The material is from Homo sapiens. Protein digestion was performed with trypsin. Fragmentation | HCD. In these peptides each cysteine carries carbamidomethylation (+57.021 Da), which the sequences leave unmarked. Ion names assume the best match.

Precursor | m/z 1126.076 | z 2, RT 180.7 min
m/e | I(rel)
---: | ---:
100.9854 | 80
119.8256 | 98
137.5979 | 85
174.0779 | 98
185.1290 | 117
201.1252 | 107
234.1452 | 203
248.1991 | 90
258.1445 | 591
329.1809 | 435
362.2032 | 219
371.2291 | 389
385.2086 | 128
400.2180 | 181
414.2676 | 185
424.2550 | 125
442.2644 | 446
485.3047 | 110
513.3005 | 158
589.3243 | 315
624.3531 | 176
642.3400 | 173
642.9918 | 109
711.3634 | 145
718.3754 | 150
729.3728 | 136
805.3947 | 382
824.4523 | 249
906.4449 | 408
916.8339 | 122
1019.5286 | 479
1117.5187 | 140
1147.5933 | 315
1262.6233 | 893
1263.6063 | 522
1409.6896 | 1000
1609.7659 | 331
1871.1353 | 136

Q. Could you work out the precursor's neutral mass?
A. The m/z less the proton mass (1.00728), all multiplied by 2, is 2250.137 Da.

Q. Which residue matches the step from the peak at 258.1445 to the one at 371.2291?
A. The gap amounts to 113.0846; the matching residue is leucine or isoleucine (L/I) at residue mass 113.0841.

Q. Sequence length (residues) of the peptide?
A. Peptide length = 21 residues.

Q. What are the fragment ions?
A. 234.15 y2; 362.20 y3; 589.32 y5; 718.38 y6; 805.39 y7; 906.44 y8; 1019.53 y9; 1147.59 y10; 1262.62 y11; 1409.69 y12; 258.14 b3; 371.23 b4; 442.26 b5; 513.30 b6; 642.34 b7; 729.37 b8; 424.26 b5-H2O; 711.36 b8-H2O; 824.45 b9-H2O; 414.27 a5; 485.30 a6; 185.13 internal LA; 329.18 internal LQS; 385.21 internal LAAE

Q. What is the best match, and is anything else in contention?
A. SGILAAESIFN[+0.9840]QLTSENLQSK (95%)

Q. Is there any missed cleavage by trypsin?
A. No missed sites.

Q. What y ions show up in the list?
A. y2, y3, y5, y6, y7, y8, y9, y10, y11 and y12.

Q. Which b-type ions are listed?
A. b3, b4, b5, b6, b7 and b8.